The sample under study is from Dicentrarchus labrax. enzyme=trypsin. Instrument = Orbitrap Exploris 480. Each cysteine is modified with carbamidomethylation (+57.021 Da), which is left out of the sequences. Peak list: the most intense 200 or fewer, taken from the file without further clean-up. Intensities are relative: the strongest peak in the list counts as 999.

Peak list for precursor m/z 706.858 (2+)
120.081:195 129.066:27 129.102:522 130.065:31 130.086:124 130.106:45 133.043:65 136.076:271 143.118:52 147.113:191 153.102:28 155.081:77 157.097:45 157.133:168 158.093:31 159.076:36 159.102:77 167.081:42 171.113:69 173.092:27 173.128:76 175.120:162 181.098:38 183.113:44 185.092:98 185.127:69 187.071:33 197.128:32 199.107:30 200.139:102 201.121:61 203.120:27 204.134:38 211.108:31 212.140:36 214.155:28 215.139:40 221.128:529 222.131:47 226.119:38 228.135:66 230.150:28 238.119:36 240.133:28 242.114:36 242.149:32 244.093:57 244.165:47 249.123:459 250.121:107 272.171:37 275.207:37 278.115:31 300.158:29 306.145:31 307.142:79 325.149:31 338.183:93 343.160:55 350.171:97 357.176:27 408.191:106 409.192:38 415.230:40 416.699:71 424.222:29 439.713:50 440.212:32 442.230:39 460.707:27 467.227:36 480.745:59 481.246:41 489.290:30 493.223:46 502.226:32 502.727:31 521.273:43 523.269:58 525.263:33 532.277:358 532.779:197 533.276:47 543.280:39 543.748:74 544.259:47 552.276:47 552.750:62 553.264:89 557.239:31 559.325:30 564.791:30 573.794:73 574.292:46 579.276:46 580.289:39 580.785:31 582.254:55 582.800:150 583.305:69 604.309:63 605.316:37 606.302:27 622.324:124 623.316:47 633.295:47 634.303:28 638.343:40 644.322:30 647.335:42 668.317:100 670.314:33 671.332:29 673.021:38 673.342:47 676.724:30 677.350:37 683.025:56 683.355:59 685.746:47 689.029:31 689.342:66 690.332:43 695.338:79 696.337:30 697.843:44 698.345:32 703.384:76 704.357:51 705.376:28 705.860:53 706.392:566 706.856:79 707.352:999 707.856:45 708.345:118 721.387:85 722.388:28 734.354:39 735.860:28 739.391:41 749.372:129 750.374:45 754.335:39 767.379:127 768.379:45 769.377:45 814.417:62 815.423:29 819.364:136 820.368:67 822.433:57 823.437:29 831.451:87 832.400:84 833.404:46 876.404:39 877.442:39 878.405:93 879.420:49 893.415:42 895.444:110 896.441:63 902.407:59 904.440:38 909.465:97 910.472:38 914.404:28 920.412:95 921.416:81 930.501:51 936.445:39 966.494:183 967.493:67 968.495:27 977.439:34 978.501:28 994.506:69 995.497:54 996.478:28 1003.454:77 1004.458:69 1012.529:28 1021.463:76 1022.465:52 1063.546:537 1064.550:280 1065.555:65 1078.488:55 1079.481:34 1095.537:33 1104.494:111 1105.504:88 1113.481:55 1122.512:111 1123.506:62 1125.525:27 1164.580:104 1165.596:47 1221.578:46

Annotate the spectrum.
mz,ion
147.113,y1
307.142,y2
408.191,y3
521.273,y4
622.324,y5
721.387,y6
822.433,y7
909.465,y8
966.494,y9
1063.546,y10
532.277,y10^2+
1164.580,y11
582.800,y11^2+
249.123,b2
350.171,b3
129.102,y1-H2O
130.086,y1-NH3
604.309,y5-H2O
703.384,y6-H2O
704.357,y6-NH3
523.269,y10-H2O^2+
573.794,y11-H2O^2+
647.335,y12-H2O^2+
221.128,a2
697.843,precursor-H2O^2+
706.856,precursor^2+
155.081,int. PG
171.113,int. TP-CO
173.128,int. TV-CO
181.098,int. TP-H2O
183.113,int. TV-H2O
197.128,int. TI-H2O
199.107,int. TP
201.121,int. TV
215.139,int. TI
242.114,int. PGS
343.160,int. TPGS
442.230,int. PGSTV
543.280,int. PGSTVT
120.081,imm. F
133.043,imm. C(cam)
130.106,y1-H2O M+1
222.131,a2 M+1
409.192,y3 M+1
532.779,y10^2+ M+1
533.276,y10^2+ M+2
574.292,y11-H2O^2+ M+1
583.305,y11^2+ M+1
605.316,y5-H2O M+1
698.345,precursor-H2O^2+ M+1
722.388,y6 M+1
823.437,y7 M+1
910.472,y8 M+1
967.493,y9 M+1
968.495,y9 M+2
1064.550,y10 M+1
1065.555,y10 M+2

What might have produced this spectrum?
TFTPGSTVTITCK, very strong

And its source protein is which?
Ig-like domain-containing protein (A0A8P4GRI3), residues 32 to 44; the same sequence is also encoded elsewhere (other genes: 2).

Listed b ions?
b2 and b3.